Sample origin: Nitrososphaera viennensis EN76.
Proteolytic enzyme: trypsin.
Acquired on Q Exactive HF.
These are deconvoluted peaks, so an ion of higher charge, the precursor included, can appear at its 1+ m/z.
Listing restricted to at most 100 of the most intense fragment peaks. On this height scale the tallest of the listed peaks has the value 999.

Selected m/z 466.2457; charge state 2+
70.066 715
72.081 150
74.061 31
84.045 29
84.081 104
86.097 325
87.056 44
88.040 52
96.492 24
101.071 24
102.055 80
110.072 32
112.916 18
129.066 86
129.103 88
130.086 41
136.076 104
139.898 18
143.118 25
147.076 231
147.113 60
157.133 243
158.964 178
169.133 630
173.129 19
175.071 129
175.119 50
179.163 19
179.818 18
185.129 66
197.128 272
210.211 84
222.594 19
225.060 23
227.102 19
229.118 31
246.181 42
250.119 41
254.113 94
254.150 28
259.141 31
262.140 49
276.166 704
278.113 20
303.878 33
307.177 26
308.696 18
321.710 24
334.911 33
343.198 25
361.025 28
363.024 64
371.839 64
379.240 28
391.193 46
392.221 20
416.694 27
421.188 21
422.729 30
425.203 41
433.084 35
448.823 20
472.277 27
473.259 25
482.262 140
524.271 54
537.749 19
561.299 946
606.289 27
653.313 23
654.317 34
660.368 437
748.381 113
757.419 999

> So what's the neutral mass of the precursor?
930.477 Da, calculated as (m/z − 1.00728) × 2.

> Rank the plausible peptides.
SSPVGIDTR (0.99)

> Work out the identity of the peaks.
y1 +R = 175.119, y2 +T = 276.166, y3 +D = 391.193, y5 +GI = 561.299, y6 +V = 660.368, y7 +P = 757.419, y8(2+) +S = 422.729, b2 +SS = 175.071, y2-NH3 = 259.141, b3-H2O = 254.113, a2 = 147.076, int. PV-CO = 169.133, int. PV = 197.128, int. ID = 229.118, int. PVG = 254.150, int. PVGID = 482.262, immonium P = 70.066, immonium V = 72.081, immonium T = 74.061, immonium L/I = 86.097, immonium D = 88.040

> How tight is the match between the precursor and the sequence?
The error is -0.2 ppm relative to the theoretical m/z of 466.2458.